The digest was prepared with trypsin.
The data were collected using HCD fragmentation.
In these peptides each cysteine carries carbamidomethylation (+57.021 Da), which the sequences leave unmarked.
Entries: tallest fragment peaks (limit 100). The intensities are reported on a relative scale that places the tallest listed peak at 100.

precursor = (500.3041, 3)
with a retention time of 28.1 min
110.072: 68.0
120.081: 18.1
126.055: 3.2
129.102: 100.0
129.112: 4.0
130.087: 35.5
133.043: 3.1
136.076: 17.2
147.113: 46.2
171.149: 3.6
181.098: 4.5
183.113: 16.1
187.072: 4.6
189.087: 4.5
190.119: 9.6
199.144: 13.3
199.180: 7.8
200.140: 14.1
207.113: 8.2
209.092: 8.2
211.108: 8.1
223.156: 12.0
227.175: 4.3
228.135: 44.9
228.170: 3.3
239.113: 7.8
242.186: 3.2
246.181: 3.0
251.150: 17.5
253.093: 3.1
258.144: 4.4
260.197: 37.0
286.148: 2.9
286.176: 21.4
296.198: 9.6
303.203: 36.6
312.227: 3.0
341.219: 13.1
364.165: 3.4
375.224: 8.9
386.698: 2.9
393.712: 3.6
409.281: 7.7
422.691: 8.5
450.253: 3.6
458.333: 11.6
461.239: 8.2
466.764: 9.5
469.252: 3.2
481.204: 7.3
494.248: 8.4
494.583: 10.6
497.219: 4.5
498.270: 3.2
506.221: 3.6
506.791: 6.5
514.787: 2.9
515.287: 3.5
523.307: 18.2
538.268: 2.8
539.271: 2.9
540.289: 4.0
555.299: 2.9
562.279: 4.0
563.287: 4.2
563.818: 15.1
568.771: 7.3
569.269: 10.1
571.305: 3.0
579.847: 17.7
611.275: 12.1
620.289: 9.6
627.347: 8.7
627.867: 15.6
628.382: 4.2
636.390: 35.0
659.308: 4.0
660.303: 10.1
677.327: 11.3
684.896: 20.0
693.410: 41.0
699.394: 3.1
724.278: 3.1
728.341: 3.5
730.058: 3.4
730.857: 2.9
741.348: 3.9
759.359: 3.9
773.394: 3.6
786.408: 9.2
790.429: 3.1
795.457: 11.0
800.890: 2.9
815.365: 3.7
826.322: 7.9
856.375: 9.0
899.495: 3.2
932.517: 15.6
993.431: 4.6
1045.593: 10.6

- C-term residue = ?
  It is lysine (K).

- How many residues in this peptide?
  It has 12 residues.

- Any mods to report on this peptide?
  No, none to report.

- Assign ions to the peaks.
  147.113	y1+ +K
260.197	y2+ +I
795.457	y6+
932.517	y7+ +H
466.764	y7++
1045.593	y8+ +I
523.307	y8++
579.847	y9++ +I
636.390	y10++ +L
693.410	y11++ +N
228.135	b2+ +IN
341.219	b3+ +L
129.102	y1-H2O+
130.087	y1-NH3+
242.186	y2-H2O+
514.787	y8-NH3++
684.896	y11-NH3++
211.108	b2-NH3+
200.140	a2+
199.180	int(LI-CO)
223.156	int(IH-CO)
227.175	int(LI)
251.150	int(IH)
110.072	Imm-H
515.287	y8-NH3++ isotope

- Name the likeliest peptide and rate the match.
  INLIIHQRNHIK
Posterior probability: 99%
Also possible: nothing close

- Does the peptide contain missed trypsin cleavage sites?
  No cut occurred after R8, so the count is 1.

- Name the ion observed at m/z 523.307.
  The identity of the m/z 523.307 peak is y8++: the last 8 residues (IHQRNHIK), charge 2+.

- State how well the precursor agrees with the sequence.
  The computed m/z is 500.3037; the error is therefore +0.8 ppm.